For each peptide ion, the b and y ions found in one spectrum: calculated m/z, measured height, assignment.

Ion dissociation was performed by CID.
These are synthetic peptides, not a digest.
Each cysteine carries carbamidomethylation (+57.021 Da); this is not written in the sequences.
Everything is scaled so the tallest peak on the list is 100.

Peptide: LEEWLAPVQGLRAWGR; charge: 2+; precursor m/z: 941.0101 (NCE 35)
372.177 3 b3
418.220 5 y3
472.265 3 y8(2+)
489.257 11 y4
558.256 11 b4
570.325 11 y10(2+)
605.844 16 y11(2+)
645.358 5 y5
662.386 11 y12(2+)
671.340 8 b5
696.885 5 b12(2+)
742.377 8 b6
755.425 95 y13(2+)
758.442 8 y6
815.464 8 y7
819.947 100 y14(2+)
825.444 5 b14(2+)
839.430 5 b7
853.954 8 b15(2+)
884.468 19 y15(2+)
1123.578 16 b10
1139.643 22 y10
1210.680 8 y11
1323.764 5 y12
1392.763 8 b12
1463.801 3 b13
1706.901 5 b15

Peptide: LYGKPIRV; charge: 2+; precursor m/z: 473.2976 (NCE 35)
242.666 2 y4(2+)
274.187 2 y2
277.155 12 b2
306.713 2 y5(2+)
334.176 5 b3
335.224 18 y6(2+)
387.271 1 y3
414.758 8 b7(2+)
416.756 47 y7(2+)
462.271 4 b4
484.324 100 y4
612.419 5 y5
669.441 69 y6
832.504 3 y7

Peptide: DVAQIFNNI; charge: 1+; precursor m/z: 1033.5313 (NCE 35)
360.188 1 y3
414.198 15 b4
507.256 21 y4
527.282 57 b5
620.340 24 y5
674.351 45 b6
748.399 33 y6
788.394 40 b7
819.436 36 y7
902.437 100 b8

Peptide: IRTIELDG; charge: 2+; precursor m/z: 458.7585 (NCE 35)
191.066 17 y2
270.192 5 b2
304.150 8 y3
363.729 11 b6(2+)
421.243 100 b7(2+)
433.193 5 y4
484.324 12 b4
613.367 32 b5
647.325 3 y6
726.451 41 b6
841.478 1 b7